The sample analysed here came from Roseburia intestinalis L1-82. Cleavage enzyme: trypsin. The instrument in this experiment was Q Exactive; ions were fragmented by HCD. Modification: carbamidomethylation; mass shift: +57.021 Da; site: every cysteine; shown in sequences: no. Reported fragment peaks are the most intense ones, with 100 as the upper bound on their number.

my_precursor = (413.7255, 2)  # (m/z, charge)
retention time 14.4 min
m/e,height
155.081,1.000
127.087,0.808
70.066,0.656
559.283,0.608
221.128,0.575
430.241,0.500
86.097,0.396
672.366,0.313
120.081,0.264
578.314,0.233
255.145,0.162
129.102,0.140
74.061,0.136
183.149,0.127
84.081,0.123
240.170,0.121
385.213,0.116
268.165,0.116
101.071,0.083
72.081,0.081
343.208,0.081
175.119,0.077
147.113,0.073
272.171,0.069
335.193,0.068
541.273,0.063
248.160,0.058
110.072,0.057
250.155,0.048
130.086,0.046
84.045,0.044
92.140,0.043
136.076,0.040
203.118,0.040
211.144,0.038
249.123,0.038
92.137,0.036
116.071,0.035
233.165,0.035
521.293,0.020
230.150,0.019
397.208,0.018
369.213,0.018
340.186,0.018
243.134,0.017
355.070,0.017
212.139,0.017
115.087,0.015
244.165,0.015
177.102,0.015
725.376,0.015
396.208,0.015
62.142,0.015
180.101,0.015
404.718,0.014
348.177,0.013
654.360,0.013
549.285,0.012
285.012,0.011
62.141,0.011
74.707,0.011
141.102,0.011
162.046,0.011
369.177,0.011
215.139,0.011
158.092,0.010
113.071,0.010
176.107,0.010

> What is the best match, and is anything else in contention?
GPLESAPR (prob. 99%)

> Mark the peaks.
y1 175.12, y2 272.17, y3 343.21, y4 430.24, y5 559.28, y6 672.37, y7^2 385.21, b2 155.08, b3 268.17, b4 397.21, y1-NH3 158.09, y2-NH3 255.15, y5-H2O 541.27, y6-H2O 654.36, b3-H2O 250.16, a2 127.09, a3 240.17, a4 369.21, parent-H2O^2 404.72, int(PL-CO) 183.15, int(PL) 211.14, int(LE-CO) 215.14, int(LE) 243.13, int(PLE) 340.19, immonium P 70.07, immonium E-H2O 84.05, immonium L/I 86.10

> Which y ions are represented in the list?
y1, y2, y3, y4, y5, y6 and y7.

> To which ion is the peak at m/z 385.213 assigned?
Peak at m/z 385.213, assigned y7^2: the last 7 residues (PLESAPR), charge 2+.